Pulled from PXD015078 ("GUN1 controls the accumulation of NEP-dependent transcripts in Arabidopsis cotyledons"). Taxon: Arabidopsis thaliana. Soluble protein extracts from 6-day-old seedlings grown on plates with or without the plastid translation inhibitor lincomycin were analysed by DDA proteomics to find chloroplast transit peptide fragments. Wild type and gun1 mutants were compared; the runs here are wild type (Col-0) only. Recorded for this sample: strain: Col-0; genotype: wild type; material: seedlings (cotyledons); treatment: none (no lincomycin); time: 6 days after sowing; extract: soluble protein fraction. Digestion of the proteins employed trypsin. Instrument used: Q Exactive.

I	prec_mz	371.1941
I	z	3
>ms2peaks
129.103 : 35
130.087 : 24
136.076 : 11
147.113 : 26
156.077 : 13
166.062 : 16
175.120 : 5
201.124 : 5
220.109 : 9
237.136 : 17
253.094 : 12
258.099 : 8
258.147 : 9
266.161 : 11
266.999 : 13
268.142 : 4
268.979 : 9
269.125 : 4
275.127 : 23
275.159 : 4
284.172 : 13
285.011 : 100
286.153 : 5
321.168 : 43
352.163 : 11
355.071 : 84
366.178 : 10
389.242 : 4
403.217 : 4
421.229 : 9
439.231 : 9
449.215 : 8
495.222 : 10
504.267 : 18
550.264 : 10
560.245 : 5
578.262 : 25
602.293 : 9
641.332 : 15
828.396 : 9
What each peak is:
y1: 147.113
y2: 284.172
y3: 421.229
b2: 286.153
b3: 449.215
b4: 578.262
b6: 828.396
y1-18: 129.103
y1-17: 130.087
y2-18: 266.161
b2-18: 268.142
b2-17: 269.125
b4-18: 560.245
a4: 550.264
imm Y: 136.076
Best candidate: ERYEIHHK
Certainty: confident
Theoretical neutral mass: 1110.5570 Da | Cleavages seen: 6 of 7 | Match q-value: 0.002